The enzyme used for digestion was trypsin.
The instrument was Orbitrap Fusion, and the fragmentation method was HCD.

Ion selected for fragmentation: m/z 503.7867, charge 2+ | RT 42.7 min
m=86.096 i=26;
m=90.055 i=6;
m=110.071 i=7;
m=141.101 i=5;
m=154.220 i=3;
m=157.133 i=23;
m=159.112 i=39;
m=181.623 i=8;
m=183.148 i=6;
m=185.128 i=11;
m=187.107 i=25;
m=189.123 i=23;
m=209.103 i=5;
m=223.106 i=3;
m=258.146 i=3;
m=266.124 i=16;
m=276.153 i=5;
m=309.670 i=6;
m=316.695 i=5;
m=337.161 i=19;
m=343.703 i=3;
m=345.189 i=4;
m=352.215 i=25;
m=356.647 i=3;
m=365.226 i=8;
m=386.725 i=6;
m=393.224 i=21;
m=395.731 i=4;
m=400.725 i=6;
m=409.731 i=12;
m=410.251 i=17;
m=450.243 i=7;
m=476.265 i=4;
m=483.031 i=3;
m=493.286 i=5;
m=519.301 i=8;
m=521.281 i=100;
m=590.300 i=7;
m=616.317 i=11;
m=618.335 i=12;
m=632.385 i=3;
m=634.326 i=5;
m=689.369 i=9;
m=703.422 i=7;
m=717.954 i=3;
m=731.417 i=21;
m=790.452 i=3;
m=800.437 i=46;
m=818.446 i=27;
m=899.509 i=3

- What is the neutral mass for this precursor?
  Taking the proton mass 1.00728 off the m/z and then multiplying by 2 gives 1005.559 Da.

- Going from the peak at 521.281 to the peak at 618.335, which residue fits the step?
  The gap amounts to 97.054; the matching residue is proline (P) at residue mass 97.053.

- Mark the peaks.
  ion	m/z
y1	90.055
y2	189.123
y3	276.153
b2	185.128
b4	393.224
b5	521.281
b6	618.335
b6^2	309.670
b7	731.417
b8	818.446
b8^2	409.731
y3-18	258.146
b8-18	800.437
b8-18^2	400.725
b9-18	899.509
a2	157.133
a4	365.226
a5	493.286
a7	703.422
a8	790.452
int. SV-28	159.112
int. SV	187.107
int. AH	209.103
int. HQ	266.124
int. AHQ	337.161
int. LAHQ	450.243
immonium L/I	86.096
immonium H	110.071

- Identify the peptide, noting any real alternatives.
  1. ALAHQPISVA (very strong, 98%)

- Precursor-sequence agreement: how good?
  The deviation from the calculated m/z of 503.7876 is -1.9 ppm.

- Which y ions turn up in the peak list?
  y1, y2 and y3.

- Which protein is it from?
  Probable cysteine protease RD21B (RD21B, Q9FMH8), residues 263 to 272; it is shared, with other genes numbering 4.

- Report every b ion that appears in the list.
  b2, b4, b5, b6, b7 and b8.